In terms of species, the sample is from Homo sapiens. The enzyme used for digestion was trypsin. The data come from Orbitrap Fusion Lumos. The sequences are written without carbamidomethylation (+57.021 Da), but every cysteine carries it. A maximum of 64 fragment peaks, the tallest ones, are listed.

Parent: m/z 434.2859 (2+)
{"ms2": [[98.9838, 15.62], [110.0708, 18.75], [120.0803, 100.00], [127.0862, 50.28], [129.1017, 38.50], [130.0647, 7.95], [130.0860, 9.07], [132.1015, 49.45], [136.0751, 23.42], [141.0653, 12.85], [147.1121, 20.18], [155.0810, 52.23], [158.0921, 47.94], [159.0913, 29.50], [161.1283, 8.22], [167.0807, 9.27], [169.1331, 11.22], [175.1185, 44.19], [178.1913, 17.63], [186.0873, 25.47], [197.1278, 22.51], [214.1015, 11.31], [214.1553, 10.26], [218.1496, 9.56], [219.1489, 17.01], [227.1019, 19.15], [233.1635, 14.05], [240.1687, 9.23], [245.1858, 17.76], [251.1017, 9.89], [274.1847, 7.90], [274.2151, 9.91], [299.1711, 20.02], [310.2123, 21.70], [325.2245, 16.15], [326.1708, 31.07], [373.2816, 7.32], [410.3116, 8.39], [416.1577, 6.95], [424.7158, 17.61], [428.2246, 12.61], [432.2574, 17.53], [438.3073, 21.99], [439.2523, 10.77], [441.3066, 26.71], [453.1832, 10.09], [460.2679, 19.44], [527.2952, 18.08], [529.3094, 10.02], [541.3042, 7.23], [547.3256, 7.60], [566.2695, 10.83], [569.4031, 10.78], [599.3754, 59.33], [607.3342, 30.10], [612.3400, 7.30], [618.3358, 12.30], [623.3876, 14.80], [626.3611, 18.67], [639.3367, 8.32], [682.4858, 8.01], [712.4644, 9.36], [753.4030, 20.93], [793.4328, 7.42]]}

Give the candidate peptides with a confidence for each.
{"NAIKPVLI": "strong, 95%"}

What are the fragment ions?
y1: 132.1015
a2: 158.0921
b2: 186.0873
y2: 245.1858
b3: 299.1711
y4: 441.3066
y5: 569.4031
b6: 623.3876
y6: 682.4858

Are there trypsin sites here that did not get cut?
There are none.

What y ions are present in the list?
y1, y2, y4, y5 and y6.

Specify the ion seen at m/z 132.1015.
The annotation at m/z 132.1015 is y1, which stands for the last residue (I), charge 1+.

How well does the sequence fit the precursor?
Calculated m/z 434.2867 implies an error of -1.9 ppm.